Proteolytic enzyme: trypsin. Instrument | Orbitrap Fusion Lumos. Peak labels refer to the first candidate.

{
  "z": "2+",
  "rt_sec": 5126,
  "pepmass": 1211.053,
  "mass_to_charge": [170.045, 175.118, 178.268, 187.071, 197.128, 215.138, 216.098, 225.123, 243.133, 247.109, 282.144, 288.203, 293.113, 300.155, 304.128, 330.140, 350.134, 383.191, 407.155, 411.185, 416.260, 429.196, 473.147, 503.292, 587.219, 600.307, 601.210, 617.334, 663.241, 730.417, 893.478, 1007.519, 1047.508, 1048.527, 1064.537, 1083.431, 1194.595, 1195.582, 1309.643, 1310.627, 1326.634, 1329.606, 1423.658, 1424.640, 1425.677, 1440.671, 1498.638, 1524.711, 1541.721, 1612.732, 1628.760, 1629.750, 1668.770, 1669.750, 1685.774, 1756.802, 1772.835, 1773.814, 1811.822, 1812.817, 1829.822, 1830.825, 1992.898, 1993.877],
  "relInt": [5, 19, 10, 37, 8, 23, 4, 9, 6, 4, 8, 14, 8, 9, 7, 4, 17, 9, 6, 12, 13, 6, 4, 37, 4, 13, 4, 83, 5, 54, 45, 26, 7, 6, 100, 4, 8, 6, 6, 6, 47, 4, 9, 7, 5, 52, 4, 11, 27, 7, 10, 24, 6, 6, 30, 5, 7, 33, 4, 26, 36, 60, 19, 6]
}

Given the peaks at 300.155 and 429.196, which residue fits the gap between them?
Difference 129.041, in line with glutamate (E) (residue mass 129.043).

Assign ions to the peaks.
175.12 y1 +R
288.20 y2 +I
416.26 y3 +Q
503.29 y4 +S
617.33 y5 +N
730.42 y6 +I
893.48 y7 +Y
1007.52 y8 +N
1064.54 y9 +G
1326.63 y11 +DF
1440.67 y12 +N
1541.72 y13 +T
1628.76 y14 +S
1685.77 y15 +G
1772.84 y16 +S
1829.82 y17 +G
1992.90 y18 +Y
243.13 b2 +EI
300.16 b3 +G
429.20 b4 +E
600.31 y5-NH3
1047.51 y9-NH3
1194.60 y10-NH3
1423.66 y12-NH3
1524.71 y13-NH3
1668.77 y15-NH3
1811.82 y17-H2O
1812.82 y17-NH3
225.12 b2-H2O
282.14 b3-H2O
411.19 b4-H2O
215.14 a2
187.07 internal GE
216.10 internal TN
293.11 internal EY
330.14 internal NSQ
350.13 internal GEY
407.16 internal GEYG
1830.83 y17 isotope

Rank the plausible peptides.
EIGEYGSGSTNDFGNYINSQIR 99%

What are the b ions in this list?
b2, b3 and b4.

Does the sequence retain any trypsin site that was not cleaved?
None were missed.

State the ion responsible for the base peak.
m/z 1064.537 is assigned as y9, that is, the last 9 residues (GNYINSQIR), charge 1+.

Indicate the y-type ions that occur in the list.
y1, y2, y3, y4, y5, y6, y7, y8, y9, y11, y12, y13, y14, y15, y16, y17 and y18.